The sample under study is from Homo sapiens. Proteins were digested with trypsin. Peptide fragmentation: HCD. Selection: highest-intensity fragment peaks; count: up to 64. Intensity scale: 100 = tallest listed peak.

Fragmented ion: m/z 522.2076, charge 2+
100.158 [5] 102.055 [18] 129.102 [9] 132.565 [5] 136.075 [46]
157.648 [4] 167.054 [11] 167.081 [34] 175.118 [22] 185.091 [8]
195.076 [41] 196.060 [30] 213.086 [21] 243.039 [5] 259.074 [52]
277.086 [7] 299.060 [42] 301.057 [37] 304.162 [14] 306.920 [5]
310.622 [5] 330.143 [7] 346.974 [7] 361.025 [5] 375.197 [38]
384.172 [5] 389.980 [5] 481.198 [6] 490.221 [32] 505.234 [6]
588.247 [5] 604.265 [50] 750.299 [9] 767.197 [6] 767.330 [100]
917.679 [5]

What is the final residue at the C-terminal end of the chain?
Arginine, symbol R.

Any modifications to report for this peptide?
Yes: oxidation on M2.

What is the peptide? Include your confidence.
1. EM[Oxidation]YNDAER, probability 99%

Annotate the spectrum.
{"102.06": "a1", "136.08": "Y immonium", "175.12": "y1", "213.09": "b2-CH4SO", "259.07": "b2-H2O", "277.09": "b2", "304.16": "y2", "375.20": "y3", "384.17": "y6(2+)", "490.22": "y4", "604.27": "y5", "750.30": "y6-NH3", "767.33": "y6"}

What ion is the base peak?
m/z 767.330 represents y6, namely the last 6 residues (YNDAER), charge 1+.

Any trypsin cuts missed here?
None.

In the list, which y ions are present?
y1, y2, y3, y4, y5 and y6.

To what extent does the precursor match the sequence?
Theoretical m/z = 522.2086, thus error = -1.8 ppm.